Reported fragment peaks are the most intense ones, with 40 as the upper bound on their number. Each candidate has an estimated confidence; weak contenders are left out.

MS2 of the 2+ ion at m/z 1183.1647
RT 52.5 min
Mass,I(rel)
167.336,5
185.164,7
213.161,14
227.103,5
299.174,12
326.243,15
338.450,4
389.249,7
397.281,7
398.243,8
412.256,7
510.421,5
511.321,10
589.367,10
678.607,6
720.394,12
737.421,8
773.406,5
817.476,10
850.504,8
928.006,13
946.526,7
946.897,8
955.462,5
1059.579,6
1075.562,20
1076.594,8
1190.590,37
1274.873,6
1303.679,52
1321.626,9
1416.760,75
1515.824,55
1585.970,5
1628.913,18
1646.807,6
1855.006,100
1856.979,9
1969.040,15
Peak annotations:
* 1855.006 = y16
* 1416.760 = y12
* 1515.824 = y13
* 1303.679 = y11
* 1190.590 = y10
* 1075.562 = y9
* 1628.913 = y14
* 326.243 = b3
* 1969.040 = y17
* 213.161 = b2
* 928.006 = y16^2
* 720.394 = b7-17
* 299.174 = int. IAN
* 817.476 = y7
* 589.367 = y5
* 511.321 = b5
* 850.504 = b8
* 737.421 = b7
* 946.526 = y8
* 389.249 = y3
* 185.164 = a2
* 397.281 = b4
* 227.103 = int. PE
Hits:
1. LVIANPELVLLDEEVESLTLR - 99%
Monoisotopic mass: 2364.3152 Da | Error: -0.1 ppm | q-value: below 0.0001 | Protein's organism: Ferrimicrobium acidiphilum | Measured neutral mass: 2364.315 Da

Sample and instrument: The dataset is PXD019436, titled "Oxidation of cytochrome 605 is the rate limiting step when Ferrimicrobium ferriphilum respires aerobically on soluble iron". The sample was sourced from Ferrimicrobium acidiphilum DSM 19497. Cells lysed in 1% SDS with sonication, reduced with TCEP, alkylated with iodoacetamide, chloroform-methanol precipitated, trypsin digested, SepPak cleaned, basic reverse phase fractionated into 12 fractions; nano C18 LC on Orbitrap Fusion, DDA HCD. For digestion, trypsin was used. Fragment spectra were generated by HCD and measured on Orbitrap Fusion.